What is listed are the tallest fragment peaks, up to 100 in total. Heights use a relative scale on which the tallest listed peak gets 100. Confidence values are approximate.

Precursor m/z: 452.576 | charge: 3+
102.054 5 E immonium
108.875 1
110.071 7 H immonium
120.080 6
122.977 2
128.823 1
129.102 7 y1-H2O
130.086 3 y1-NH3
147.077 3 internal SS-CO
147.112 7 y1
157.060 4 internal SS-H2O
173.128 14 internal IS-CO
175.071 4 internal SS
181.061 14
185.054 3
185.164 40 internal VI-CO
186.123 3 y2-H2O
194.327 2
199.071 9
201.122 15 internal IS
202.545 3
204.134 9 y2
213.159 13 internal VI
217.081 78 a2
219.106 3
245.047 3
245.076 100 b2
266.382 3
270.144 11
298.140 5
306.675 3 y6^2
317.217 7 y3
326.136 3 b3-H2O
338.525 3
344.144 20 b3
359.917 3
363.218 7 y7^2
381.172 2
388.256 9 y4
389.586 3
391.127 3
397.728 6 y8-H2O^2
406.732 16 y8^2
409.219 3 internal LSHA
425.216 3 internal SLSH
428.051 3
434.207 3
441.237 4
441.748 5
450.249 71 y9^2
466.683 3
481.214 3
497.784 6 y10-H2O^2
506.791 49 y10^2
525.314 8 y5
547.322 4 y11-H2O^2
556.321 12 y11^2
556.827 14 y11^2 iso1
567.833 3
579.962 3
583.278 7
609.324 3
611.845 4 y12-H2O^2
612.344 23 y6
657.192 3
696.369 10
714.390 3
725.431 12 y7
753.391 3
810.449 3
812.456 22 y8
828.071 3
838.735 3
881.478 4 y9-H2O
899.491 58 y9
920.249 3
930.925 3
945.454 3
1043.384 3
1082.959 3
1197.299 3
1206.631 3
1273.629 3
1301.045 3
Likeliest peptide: DEVISSLSHAIGK
How sure: 99%
PTMs: none | Elemental formula: C58H98N16O21 | Share of listed intensity explained: 80% | Cleavages seen: 11 of 12 | Neutral mass: 1354.706 Da | Stretches of unproven order: D1-E2

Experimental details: Fragmentation mode: HCD. These are synthetic peptides, not a digest.